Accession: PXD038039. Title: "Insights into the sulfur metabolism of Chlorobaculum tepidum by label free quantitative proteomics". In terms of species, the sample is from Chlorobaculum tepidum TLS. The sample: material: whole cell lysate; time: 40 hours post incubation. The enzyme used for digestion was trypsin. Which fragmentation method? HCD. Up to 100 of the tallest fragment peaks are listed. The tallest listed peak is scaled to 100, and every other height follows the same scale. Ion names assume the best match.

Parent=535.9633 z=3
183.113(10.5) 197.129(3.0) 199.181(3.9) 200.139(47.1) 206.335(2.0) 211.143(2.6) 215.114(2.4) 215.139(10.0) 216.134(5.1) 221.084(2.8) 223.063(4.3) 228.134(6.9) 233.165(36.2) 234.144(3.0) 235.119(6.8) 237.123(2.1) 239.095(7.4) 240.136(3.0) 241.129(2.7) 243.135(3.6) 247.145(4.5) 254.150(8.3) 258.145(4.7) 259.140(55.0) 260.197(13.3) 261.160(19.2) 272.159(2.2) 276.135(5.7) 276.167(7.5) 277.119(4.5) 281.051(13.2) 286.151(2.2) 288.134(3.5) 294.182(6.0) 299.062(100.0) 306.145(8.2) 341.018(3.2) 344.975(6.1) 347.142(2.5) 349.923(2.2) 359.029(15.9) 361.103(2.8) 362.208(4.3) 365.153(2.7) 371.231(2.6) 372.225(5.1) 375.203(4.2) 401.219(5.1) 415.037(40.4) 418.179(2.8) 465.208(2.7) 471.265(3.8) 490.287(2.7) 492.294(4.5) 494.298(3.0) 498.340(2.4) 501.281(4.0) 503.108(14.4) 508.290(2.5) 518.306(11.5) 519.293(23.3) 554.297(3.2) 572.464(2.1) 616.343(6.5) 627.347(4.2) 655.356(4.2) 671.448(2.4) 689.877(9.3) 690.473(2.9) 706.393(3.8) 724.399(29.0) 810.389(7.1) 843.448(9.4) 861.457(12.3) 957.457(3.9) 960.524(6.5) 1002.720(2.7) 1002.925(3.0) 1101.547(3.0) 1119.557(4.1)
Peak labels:
260.197	y2 +LK
490.287	y4 +TE
627.347	y5 +H
724.399	y6 +P
861.457	y7 +H
960.524	y8 +V
616.343	y11 2+ +GTL
689.877	y12 2+ +F
228.134	b2 +NL
375.203	b3 +F
371.231	y3-H2O
706.393	y6-H2O
843.448	y7-H2O
200.139	a2
254.150	int GTL-H2O
272.159	int GTL
288.134	int FGT-H2O
306.145	int FGT
465.208	int PHTE
Candidate: NLFGTLVHPHTELK (0.99)
Mods: none; Chemical formula: C74H116N20O20; Error: +0.4 ppm; Matched intensity: 25%; Bond coverage: 8 of 13; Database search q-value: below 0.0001; Organism: Chlorobaculum tepidum; Observed mass: 1604.868 Da; Order not fixed by the main ion series: N1-L2, G4-L6, T11-E12, L13-K14